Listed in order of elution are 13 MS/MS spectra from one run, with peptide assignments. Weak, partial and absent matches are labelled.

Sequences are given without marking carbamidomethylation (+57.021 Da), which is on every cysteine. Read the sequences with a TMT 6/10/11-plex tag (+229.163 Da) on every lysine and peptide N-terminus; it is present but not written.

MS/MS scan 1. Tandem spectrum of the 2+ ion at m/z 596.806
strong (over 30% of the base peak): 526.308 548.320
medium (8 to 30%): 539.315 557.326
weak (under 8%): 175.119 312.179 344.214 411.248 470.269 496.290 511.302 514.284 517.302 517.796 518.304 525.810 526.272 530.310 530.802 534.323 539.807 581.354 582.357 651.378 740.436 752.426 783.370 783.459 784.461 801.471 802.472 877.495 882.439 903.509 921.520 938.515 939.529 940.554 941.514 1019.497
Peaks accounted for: 175.119 -> y1 +R, 312.179 -> y2 +H, 411.248 -> y3 +V, 581.354 -> y5 +GL, 344.214 -> b1 +N, 514.284 -> b3-H3PO4, 783.459 -> b6-H3PO4
What it could be:
#1 NTS[Phospho]GLVHR, probability 65%
#2 NT[Phospho]SGLVHR, probability 20%
The site of the modification is ambiguous.

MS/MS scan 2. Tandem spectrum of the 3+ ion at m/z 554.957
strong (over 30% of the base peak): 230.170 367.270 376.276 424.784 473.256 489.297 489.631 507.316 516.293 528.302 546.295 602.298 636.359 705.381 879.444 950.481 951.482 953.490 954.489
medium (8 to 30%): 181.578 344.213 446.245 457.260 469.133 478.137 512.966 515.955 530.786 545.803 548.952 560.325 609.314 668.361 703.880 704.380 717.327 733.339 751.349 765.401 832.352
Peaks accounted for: 376.276 -> y1 +K, 367.270 -> y2²⁺ +K, 424.784 -> y3²⁺ +D, 609.314 -> y6²⁺ +S[Phospho]SD, 446.245 -> b2 +TD, 560.325 -> y6-H3PO4²⁺, 602.298 -> b4-H3PO4, 717.327 -> b5-H3PO4, 832.352 -> b6-H3PO4, 548.952 -> p-H2O³⁺, 230.170 -> whole tag
What it could be:
#1 TDS[Phospho]SDDKK, probability 55%
#2 TDSS[Phospho]DDKK, probability 45%
The site of the modification is ambiguous.

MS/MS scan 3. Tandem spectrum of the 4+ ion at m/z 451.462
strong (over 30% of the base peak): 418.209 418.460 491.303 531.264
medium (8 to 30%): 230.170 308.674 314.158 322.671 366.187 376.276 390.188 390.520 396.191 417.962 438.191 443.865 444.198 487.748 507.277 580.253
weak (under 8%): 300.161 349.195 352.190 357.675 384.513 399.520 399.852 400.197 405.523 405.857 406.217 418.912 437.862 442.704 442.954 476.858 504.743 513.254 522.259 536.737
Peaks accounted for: 376.276 -> y1 +K, 491.303 -> y2 +D, 536.737 -> y6²⁺, 580.253 -> y7²⁺ +S, 507.277 -> b2 +YN, 322.671 -> b3²⁺ +H, 366.187 -> b4²⁺ +S, 504.743 -> b6²⁺ +YN, 349.195 -> y4-H3PO4²⁺, 406.217 -> y5-H3PO4²⁺, 487.748 -> y6-H3PO4²⁺, 531.264 -> y7-H3PO4²⁺, 314.158 -> b3-NH3²⁺, 357.675 -> b4-NH3²⁺, 230.170 -> whole tag
What it could be:
#1 YNHSYNS[Phospho]HDK, probability 99%

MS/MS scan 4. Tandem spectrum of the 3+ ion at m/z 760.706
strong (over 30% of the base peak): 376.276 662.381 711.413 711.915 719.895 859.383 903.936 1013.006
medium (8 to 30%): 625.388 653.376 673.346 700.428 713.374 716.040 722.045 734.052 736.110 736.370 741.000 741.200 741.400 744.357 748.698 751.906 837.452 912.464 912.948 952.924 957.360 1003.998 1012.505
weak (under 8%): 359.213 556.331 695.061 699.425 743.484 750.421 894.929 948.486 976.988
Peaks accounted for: 376.276 -> y1 +K, 750.421 -> y5, 837.452 -> y6 +S, 662.381 -> y8²⁺ +KE, 719.895 -> y9²⁺ +D, 359.213 -> b1 +E, 957.360 -> b6, 952.924 -> b13²⁺, 948.486 -> y7-H2O, 653.376 -> y8-H2O²⁺, 912.464 -> y13-H3PO4²⁺, 744.357 -> b5-H3PO4, 859.383 -> b6-H3PO4, 673.346 -> b8-H3PO4²⁺, 903.936 -> b13-H3PO4²⁺
What it could be:
#1 ENGMT[Phospho]DKESGTTDK, probability 90%

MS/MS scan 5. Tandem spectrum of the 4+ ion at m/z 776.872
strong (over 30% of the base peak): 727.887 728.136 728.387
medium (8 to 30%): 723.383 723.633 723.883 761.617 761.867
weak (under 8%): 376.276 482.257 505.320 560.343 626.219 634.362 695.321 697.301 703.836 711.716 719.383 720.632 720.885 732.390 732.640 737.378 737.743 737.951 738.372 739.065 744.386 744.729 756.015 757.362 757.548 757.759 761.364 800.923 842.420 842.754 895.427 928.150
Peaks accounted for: 376.276 -> y1 +K, 505.320 -> y2 +E, 634.362 -> y3 +E, 560.343 -> y5²⁺ +QK, 800.923 -> y9²⁺, 482.257 -> b2 +HD, 703.836 -> b10-H3PO4²⁺
What it could be:
#1 HDNLS[Phospho]NRENDNISS[Phospho]QKEEK, probability 50%
#2 HDNLS[Phospho]NRENDNIS[Phospho]SQKEEK, probability 35%
The site of the modification is ambiguous.

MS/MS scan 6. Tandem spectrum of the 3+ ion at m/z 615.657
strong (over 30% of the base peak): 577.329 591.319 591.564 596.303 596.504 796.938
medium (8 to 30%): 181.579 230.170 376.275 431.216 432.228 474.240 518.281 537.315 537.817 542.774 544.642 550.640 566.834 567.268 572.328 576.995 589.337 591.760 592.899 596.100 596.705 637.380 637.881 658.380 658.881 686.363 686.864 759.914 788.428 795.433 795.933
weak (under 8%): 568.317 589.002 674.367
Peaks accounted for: 376.275 -> y1 +K, 686.363 -> y7²⁺, 474.240 -> b2 +ED, 537.315 -> b5²⁺ +KLE, 674.367 -> y4-H3PO4, 637.380 -> y7-H3PO4²⁺, 230.170 -> whole tag, 537.817 -> b5²⁺ isotope, 637.881 -> y7-H3PO4²⁺ isotope, 686.864 -> y7²⁺ isotope
What it could be:
#1 EDKLES[Phospho]NDK, probability 90%

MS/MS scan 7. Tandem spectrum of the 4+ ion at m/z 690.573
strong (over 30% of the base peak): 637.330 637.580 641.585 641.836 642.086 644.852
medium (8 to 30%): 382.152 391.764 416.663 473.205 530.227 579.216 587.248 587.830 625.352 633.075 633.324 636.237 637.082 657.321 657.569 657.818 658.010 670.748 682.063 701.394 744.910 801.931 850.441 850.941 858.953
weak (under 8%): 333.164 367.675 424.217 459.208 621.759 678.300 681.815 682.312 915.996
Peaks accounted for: 391.764 -> y4²⁺, 587.830 -> y7²⁺ +YND, 644.852 -> y8²⁺ +N, 701.394 -> y9²⁺ +I, 744.910 -> y10²⁺ +S, 801.931 -> y11²⁺ +N, 858.953 -> y12²⁺ +N, 382.152 -> b4²⁺, 579.216 -> b7²⁺ +S[Phospho]IN, 636.237 -> b8²⁺ +N, 850.441 -> y12-NH3²⁺, 333.164 -> b4-H3PO4²⁺, 416.663 -> b5-H3PO4²⁺, 473.205 -> b6-H3PO4²⁺, 530.227 -> b7-H3PO4²⁺, 587.248 -> b8-H3PO4²⁺, 670.748 -> b9-H2O²⁺, 850.941 -> y12-NH3²⁺ isotope
What it could be:
#1 NHS[Phospho]DS[Phospho]INNSINYNDIHRK, probability 99%

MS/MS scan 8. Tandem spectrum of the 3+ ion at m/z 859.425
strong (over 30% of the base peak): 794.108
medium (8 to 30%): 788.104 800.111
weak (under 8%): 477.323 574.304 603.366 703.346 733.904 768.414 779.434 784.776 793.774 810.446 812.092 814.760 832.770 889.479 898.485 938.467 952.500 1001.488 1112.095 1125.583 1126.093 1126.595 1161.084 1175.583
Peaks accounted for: 477.323 -> y2 +TK, 574.304 -> b3 +TNE, 703.346 -> b4 +E, 733.904 -> b8²⁺, 938.467 -> b11²⁺ +S[Phospho]IE, 603.366 -> y4-H3PO4, 768.414 -> b9-H3PO4²⁺, 889.479 -> b11-H3PO4²⁺, 1001.488 -> b13-H3PO4²⁺
What it could be:
#1 TNEESYKRS[Phospho]IEGS[Phospho]TK, probability 75%
#2 TNEES[Phospho]YKRSIEGS[Phospho]TK, probability 10%
The site of the modification is ambiguous.

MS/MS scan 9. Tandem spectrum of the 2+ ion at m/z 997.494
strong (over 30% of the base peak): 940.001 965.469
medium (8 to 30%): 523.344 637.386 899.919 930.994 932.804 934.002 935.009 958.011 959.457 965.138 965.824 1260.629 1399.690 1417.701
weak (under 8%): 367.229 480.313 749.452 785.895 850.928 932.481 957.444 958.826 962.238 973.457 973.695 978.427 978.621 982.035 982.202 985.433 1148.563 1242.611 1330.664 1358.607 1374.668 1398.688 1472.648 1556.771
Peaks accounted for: 523.344 -> y2 +FK, 637.386 -> y3 +N, 367.229 -> b1 +H
What it could be:
#1 HMT[Phospho]MRYIDNFK, probability 80%
#2 HMTMRY[Phospho]IDNFK, probability 10%
The site of the modification is ambiguous.

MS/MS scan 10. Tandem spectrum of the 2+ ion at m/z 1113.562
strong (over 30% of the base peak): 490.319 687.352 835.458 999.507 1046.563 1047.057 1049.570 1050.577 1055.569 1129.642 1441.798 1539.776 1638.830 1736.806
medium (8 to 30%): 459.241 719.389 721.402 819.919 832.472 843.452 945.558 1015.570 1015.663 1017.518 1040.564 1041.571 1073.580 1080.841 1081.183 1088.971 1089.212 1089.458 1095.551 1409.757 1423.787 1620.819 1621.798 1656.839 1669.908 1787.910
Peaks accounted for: 490.319 -> y2 +NK, 719.389 -> y4 +ND, 832.472 -> y5 +I, 945.558 -> y6 +L, 1129.642 -> y8 +PS, 1539.776 -> y11 +RSS[Phospho], 459.241 -> b2 +ND, 687.352 -> b4 +ID, 843.452 -> b5 +R, 1736.806 -> b13, 1015.570 -> y7-NH3, 1441.798 -> y11-H3PO4, 721.402 -> y11-H3PO4²⁺, 1669.908 -> y13-H3PO4, 835.458 -> y13-H3PO4²⁺, 999.507 -> b7-H3PO4, 1409.757 -> b11-H3PO4, 1638.830 -> b13-H3PO4, 819.919 -> b13-H3PO4²⁺
What it could be:
#1 NDIDRSS[Phospho]PSLINDNK, probability 75%
#2 NDIDRS[Phospho]SPSLINDNK, probability 15%
#3 NDIDRSSPS[Phospho]LINDNK, probability 5%
The site of the modification is ambiguous.

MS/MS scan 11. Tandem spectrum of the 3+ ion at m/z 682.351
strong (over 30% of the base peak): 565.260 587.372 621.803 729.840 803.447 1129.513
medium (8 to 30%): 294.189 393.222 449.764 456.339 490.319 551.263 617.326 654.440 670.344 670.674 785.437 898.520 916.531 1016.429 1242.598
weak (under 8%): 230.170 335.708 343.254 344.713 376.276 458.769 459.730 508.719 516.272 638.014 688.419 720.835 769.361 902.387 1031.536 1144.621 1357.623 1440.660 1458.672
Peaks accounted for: 376.276 -> y1 +K, 490.319 -> y2 +N, 587.372 -> y3 +P, 294.189 -> y3²⁺, 688.419 -> y4 +T, 344.713 -> y4²⁺, 803.447 -> y5 +D, 916.531 -> y6 +I, 458.769 -> y6²⁺, 902.387 -> b5, 1016.429 -> b6 +N, 1129.513 -> b7 +I, 1242.598 -> b8 +I, 1357.623 -> b9 +D, 1458.672 -> b10 +T, 335.708 -> y4-H2O²⁺, 785.437 -> y5-H2O, 393.222 -> y5-H2O²⁺, 898.520 -> y6-H2O, 449.764 -> y6-H2O²⁺, 1031.536 -> b7-H3PO4, 1144.621 -> b8-H3PO4, 1440.660 -> b10-H2O, 230.170 -> whole tag
What it could be:
#1 VYS[Phospho]NENIIDTPNK, probability 95%

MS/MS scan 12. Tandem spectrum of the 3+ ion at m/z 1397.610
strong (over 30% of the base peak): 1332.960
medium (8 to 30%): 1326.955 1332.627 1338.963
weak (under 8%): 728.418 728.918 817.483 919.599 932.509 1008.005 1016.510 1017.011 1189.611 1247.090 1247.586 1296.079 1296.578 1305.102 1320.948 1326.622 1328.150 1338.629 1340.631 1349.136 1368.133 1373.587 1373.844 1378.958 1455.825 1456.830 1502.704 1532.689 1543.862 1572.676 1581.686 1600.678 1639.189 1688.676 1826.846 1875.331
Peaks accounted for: 919.599 -> y4, 1455.825 -> y8, 728.418 -> y8²⁺, 1016.510 -> y13²⁺, 1296.079 -> y17²⁺, 817.483 -> b3 +DKD, 932.509 -> b4 +D, 1189.611 -> b6 +EQ, 1600.678 -> b9 +S[Phospho]ED, 1008.005 -> y13-NH3²⁺, 1247.090 -> y17-H3PO4²⁺, 1502.704 -> b9-H3PO4, 1572.676 -> a9, 728.918 -> y8²⁺ isotope, 1017.011 -> y13²⁺ isotope, 1247.586 -> y17-H3PO4²⁺ isotope, 1296.578 -> y17²⁺ isotope, 1456.830 -> y8 isotope
What it could be:
#1 DKDDEQS[Phospho]EDS[Phospho]NYDECEASPYFEGEKK, probability 45%
#2 DKDDEQS[Phospho]EDSNYDECEAS[Phospho]PYFEGEKK, probability 40%
The site of the modification is ambiguous.

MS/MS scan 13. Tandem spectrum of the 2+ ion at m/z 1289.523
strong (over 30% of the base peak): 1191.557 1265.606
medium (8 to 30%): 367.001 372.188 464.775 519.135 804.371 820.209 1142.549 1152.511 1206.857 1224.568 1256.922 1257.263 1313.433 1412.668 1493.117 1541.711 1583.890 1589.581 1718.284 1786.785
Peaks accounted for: 1313.433 -> y10, 1589.581 -> y12 +YL, 804.371 -> b5, 1152.511 -> b8 +ANY, 1265.606 -> b9 +L, 1412.668 -> b10 +F, 1541.711 -> b11 +E, 1786.785 -> b13 +NM
What it could be:
#1 NEEMAANYLFENMNDFTS[Phospho]E, probability 65%
#2 NEEMAANYLFENMNDFT[Phospho]SE, probability 25%
The site of the modification is ambiguous.

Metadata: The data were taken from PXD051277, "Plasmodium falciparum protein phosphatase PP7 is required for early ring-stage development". The sample is from Plasmodium falciparum 3D7. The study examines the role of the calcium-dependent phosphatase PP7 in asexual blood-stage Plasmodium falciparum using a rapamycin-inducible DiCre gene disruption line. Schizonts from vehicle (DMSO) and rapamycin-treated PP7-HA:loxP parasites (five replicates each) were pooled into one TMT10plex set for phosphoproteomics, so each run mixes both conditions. Sample details: strain: 3D7 DiCre PP7-HA:loxP; material: schizonts (saponin-lysed parasite pellet); medium: RPMI 1640 with Albumax II in human erythrocytes; extract: SMOAC phosphopeptide enrichment, basic reversed-phase fractionation; tmt channels: vehicle (DMSO) vs rapamycin-induced PP7 disruption, 5 each; fraction: fraction 4. Enzyme: trypsin. Spectra were recorded on Orbitrap Eclipse using CID fragmentation.